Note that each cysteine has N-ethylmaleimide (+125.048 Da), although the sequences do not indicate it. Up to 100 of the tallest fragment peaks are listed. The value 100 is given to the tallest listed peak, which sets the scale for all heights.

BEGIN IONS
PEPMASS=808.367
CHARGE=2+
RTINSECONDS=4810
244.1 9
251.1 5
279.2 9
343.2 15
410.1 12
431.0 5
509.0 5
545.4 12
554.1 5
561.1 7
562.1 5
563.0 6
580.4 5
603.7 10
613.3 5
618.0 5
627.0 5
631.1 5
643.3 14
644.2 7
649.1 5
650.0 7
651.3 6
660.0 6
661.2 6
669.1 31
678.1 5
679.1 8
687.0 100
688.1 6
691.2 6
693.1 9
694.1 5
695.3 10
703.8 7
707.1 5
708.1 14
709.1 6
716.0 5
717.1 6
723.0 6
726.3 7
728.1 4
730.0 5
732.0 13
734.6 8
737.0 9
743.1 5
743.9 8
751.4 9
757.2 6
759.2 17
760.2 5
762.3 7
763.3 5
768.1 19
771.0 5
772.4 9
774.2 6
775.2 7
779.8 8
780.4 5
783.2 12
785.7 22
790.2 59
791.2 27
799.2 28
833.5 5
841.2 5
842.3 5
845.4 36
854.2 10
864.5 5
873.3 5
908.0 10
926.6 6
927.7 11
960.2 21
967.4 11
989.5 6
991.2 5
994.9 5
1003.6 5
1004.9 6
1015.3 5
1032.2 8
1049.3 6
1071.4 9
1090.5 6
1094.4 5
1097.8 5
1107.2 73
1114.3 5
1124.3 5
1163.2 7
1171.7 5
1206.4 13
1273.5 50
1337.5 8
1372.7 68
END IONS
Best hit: FMMVFDHYSDVPK (secure, 99%)
Monoisotopic mass: 1614.7211 Da
Matched intensity: 46%
Bond coverage: 9 of 12
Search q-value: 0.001
Observed mass: 1614.719 Da
Peak assignments: 244.1 y2 +PK, 343.2 y3 +V, 708.1 y6 +YSD, 845.4 y7 +H, 960.2 y8 +D, 1107.2 y9 +F, 1206.4 y10 +V, 603.7 y10^2, 1337.5 y11 +M, 669.1 y11^2, 279.2 b2 +FM, 410.1 b3 +M, 1071.4 b8, 1273.5 b10 +SD, 1372.7 b11 +V, 687.0 b11^2, 1090.5 y9-17, 251.1 a2, 545.4 y5 or y9-18^2, 799.2 parent-18^2, 709.1 y6+i

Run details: Enzymatic digestion was performed using trypsin. Mass spectrometer: Orbitrap Fusion Lumos. Fragmentation method: CID. The fragment scans are low resolution (about ±0.5 m/z).